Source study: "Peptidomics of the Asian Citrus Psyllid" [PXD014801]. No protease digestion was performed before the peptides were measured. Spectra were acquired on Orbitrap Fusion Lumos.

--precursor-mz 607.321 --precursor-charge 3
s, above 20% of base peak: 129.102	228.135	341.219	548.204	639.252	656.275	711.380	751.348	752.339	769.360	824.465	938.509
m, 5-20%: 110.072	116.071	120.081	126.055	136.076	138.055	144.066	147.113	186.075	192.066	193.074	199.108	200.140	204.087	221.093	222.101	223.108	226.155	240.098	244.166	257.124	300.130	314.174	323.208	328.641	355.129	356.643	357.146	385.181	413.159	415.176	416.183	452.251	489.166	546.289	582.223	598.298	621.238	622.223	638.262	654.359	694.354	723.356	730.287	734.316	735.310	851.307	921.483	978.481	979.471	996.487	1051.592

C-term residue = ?
Lysine [K].

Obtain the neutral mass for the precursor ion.
1818.941 Da, i.e. (m/z − 1.00728) × 3.

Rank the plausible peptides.
QQGGGNGGLLNLGGQQPPK 0.99

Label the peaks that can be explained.
y(1)-H2O+ = 129.102; y(1)+ = 147.113; int LN-CO = 200.140; y(2)-H2O+ = 226.155; int LN = 228.135; b(2)-NH3+ = 240.098; y(2)+ = 244.166; b(2)+ = 257.124; int QGGG = 300.130; y(3)-H2O+ = 323.208; y(3)+ = 341.219; y(4)-NH3+ = 452.251; b(7)-NH3+ = 582.223; b(8)-H2O+ = 638.262; b(8)-NH3+ = 639.252; y(6)+ = 654.359; b(8)+ = 656.275; y(7)-NH3+ = 694.354; y(7)+ = 711.380; b(9)-H2O+ = 751.348; b(9)-NH3+ = 752.339; b(9)+ = 769.360; y(8)+ = 824.465; y(9)-NH3+ = 921.483; y(9)+ = 938.509; b(11)-H2O+ = 978.481; b(11)+ = 996.487; y(10)+ = 1051.592

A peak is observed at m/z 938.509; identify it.
That's y(9)+ at m/z 938.509, in other words the last 9 residues (NLGGQQPPK), charge 1+.

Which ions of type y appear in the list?
y1, y2, y3, y6, y7, y8, y9 and y10.

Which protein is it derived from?
Carboxylesterase 1E (LOC103512332, A0A3Q0IZK8), residues 749 to 767.